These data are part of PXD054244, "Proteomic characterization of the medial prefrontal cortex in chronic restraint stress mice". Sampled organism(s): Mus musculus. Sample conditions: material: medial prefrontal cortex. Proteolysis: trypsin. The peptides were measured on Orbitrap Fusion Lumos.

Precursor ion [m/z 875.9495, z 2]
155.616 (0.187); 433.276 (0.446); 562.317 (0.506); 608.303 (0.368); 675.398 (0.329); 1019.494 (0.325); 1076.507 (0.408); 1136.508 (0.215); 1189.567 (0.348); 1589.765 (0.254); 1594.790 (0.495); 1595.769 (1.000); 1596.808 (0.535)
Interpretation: [+304.2071]-QELGPGQETGTSSR - 0.90
Formula: C65[13C]7H120N20[15N]2O28 | Precursor mass error: +1.5 ppm | Taxon: Mus musculus | Order taken from the database: P5-E8, T9-R14
Fragment assignments: b2 (562.32), b1 (433.28), y11 (1076.51), y6 (608.30), y12 (1189.57), b3 (675.40), y10 (1019.49)